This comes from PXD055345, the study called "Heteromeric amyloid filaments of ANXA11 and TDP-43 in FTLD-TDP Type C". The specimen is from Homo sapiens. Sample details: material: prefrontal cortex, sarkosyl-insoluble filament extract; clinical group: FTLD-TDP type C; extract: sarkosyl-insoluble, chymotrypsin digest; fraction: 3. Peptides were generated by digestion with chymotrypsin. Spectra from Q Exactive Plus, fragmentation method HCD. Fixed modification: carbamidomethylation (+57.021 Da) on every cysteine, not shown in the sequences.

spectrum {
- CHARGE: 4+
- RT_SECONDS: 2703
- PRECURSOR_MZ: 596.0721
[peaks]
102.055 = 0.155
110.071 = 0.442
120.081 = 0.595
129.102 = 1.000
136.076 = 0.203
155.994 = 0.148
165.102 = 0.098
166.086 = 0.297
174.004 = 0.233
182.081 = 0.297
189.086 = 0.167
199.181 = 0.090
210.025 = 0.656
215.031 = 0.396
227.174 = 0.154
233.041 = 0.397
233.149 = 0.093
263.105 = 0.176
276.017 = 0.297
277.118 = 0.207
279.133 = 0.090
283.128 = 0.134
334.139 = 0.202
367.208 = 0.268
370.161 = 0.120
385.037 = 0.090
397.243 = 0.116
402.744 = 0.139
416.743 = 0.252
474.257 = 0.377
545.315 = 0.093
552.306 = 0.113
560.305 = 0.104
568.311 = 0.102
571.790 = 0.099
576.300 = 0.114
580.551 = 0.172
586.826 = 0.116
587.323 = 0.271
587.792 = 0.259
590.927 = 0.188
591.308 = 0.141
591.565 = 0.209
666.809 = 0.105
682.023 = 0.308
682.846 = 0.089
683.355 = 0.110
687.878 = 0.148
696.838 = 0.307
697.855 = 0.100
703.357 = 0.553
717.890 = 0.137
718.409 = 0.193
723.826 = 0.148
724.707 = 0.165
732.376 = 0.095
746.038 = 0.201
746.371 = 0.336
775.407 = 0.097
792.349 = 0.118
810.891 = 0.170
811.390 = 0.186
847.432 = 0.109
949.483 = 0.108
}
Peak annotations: b2-NH3²⁺ (120.081), H immonium (110.071), b8²⁺ (474.257), b6²⁺ (367.208), b7²⁺ (416.743), precursor-H2O⁴⁺ (591.565), b13²⁺ (687.878), y14²⁺ (717.890), b10²⁺ (552.306), b19³⁺ (683.355), y15²⁺ (775.407), y2 (233.149)
Candidate peptides:
1. VRDKPHVN(deam)VGTIGHVDHGKTTL, strong, 90%
Modifications: deamidation on N8; Formula: C103H169N33O32; Calculated monoisotopic mass: 2380.2611 Da; Mass error: -0.8 ppm; Protein match: Elongation factor Tu, mitochondrial (TUFM, P49411); Position in protein: 55-76; Species: Homo sapiens; Order not shown by the fragments: V1-H6, V9-G10, T11-G13, H14-K19, T21-L22